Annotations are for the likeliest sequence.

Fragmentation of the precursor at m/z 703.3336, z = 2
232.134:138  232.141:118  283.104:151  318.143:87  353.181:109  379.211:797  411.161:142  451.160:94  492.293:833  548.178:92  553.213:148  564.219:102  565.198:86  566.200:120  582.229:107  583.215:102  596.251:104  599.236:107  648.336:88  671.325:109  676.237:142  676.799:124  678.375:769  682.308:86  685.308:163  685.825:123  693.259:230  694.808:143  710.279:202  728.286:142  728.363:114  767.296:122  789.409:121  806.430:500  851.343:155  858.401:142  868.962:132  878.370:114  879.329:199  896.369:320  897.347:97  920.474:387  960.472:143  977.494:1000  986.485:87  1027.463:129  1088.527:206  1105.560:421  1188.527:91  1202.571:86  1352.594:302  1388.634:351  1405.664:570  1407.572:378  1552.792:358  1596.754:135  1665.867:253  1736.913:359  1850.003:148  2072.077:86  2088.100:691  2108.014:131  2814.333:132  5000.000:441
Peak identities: 232.141 is y2+, 379.211 is y3+, 492.293 is y4+, 678.375 is y5+, 806.430 is y6+, 920.474 is y7+, 977.494 is y8+, 1105.560 is y9+, 728.286 is b7+, 1027.463 is b9+, 789.409 is y6-NH3+, 960.472 is y8-NH3+, 1088.527 is y9-NH3+, 1202.571 is y10-NH3+, 283.104 is b3-H2O+, 411.161 is b4-H2O+, 582.229 is b6-H2O+, 583.215 is b6-NH3+, 710.279 is b7-H2O+, 896.369 is b8-H2O+, 897.347 is b8-NH3+, 1405.664 is parent+
Proposed peptides:
* EGNQGNQWLFGR - confident, 99%
Modifications: none
Calculated monoisotopic mass: 1404.6535 Da
Precursor error: -0.6 ppm
Backbone bonds with an ion: 8 of 11
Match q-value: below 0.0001
Measured neutral mass: 1404.653 Da

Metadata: Sampled organism(s): Adineta vaga. The sample: material: whole animal soluble protein extract. Proteolysis: trypsin. Note that the instrument was timsTOF Pro.